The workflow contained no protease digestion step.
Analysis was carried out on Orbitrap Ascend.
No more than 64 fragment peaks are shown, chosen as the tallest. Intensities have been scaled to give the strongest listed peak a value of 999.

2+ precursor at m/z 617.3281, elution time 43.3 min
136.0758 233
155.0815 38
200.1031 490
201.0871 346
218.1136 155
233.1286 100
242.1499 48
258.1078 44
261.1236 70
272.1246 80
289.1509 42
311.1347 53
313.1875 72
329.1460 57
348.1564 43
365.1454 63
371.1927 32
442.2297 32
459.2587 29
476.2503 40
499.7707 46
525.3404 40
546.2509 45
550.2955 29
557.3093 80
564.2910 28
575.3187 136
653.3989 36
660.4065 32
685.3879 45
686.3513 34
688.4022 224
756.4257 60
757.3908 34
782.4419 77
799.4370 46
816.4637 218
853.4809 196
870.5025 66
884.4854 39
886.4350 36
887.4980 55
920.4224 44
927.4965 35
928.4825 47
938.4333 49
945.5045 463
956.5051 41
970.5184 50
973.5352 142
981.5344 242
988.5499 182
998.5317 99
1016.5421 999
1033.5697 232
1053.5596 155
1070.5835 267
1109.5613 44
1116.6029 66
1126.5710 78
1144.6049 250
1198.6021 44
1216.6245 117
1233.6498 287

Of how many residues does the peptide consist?
11 residues long.

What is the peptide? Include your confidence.
YPSKVIQEAQA
Assignment confidence: 0.99

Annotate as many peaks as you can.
[(218.1136, "y(2)"), (289.1509, "y(3)"), (546.2509, "y(5)"), (973.5352, "y(9)"), (1070.5835, "y(10)"), (261.1236, "b(2)"), (348.1564, "b(3)"), (476.2503, "b(4)"), (575.3187, "b(5)"), (688.4022, "b(6)"), (816.4637, "b(7)"), (945.5045, "b(8)"), (1016.5421, "b(9)"), (1144.6049, "b(10)"), (200.1031, "y(2)-H2O"), (201.0871, "y(2)-NH3"), (272.1246, "y(3)-NH3"), (956.5051, "y(9)-NH3"), (1053.5596, "y(10)-NH3"), (557.3093, "b(5)-H2O"), (799.4370, "b(7)-NH3"), (927.4965, "b(8)-H2O"), (928.4825, "b(8)-NH3"), (998.5317, "b(9)-H2O"), (499.7707, "b(9)-H2O^2"), (564.2910, "b(10)-NH3^2"), (233.1286, "a(2)"), (660.4065, "a(6)"), (988.5499, "a(9)"), (1116.6029, "a(10)"), (1233.6498, "precursor"), (242.1499, "int IQ"), (258.1078, "int QE"), (311.1347, "int QEA-H2O"), (313.1875, "int PSK"), (329.1460, "int QEA"), (371.1927, "int IQE"), (442.2297, "int IQEA"), (525.3404, "int PSKVI"), (653.3989, "int PSKVIQ"), (136.0758, "Y immonium")]

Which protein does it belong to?
Transmembrane 6 superfamily member 1 (TM6SF1, Q9BZW5), residues 198 to 208.

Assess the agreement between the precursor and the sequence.
theoretical_mz=617.3273; error=+1.3 ppm.

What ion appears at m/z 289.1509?
m/z 289.1509 is labelled y(3), which refers to the last 3 residues (AQA), charge 1+.

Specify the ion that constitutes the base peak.
That peak, m/z 1016.5421, is b(9): the first 9 residues (YPSKVIQEA), charge 1+.